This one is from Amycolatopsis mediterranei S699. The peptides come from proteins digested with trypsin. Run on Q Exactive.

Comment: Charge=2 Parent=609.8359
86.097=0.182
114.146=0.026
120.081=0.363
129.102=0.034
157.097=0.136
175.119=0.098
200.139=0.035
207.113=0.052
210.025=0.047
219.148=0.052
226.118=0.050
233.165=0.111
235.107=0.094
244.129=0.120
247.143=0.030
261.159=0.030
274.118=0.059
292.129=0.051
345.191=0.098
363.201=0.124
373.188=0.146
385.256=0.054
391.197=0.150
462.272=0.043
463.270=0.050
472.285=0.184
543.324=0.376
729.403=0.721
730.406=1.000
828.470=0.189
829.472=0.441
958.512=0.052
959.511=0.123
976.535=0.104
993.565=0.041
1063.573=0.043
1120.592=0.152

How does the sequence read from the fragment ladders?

In neutral form, the 2+ precursor at m/z 609.8359 has a mass of 1217.657 Da.

y series, read from the C-terminus, starting from water plus a proton (19.018):
y1 175.119: +156.101 = R
y3 385.256: +210.137 = a gap that could be L/I + P
y4 472.285: +87.029 = S
y5 543.324: +71.039 = A
y6 729.403: +186.079 = W
y7 828.470: +99.067 = V
Intact peptide (MH+) less the final y ion: 390.19 = a stretch of undetermined residues

Start at 1.007 (a proton) and follow the b series from the N-terminus:
b ion 157.097: +156.090 = a gap that could be R, or G + V
b ion 244.129: +87.032 = S
b ion 391.197: +147.068 = F

Reading, N- to C-terminus: [156.090]SFVWAS[210.137]R (unresolved stretches are given as masses).

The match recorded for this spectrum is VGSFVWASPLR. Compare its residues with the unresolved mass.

156.090 = VG (calculated 156.090)
210.137 = PL (calculated 210.137)
Calculated mass 1217.656 Da; observed 1217.657 Da.

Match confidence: secure
Annotated peaks: 86.097 [imm. L/I], 120.081 [imm. F], 129.102 [a2], 157.097 [b2], 175.119 [y1], 207.113 [internal SF-CO], 219.148 [internal FV-CO], 226.118 [b3-H2O], 235.107 [internal SF], 244.129 [b3], 247.143 [internal FV], 274.118 [internal GSF-H2O], 292.129 [internal GSF], 363.201 [a4], 373.188 [b4-H2O], 385.256 [y3], 391.197 [b4], 472.285 [y4], 543.324 [y5], 729.403 [y6], 828.470 [y7], 958.512 [y8-NH3]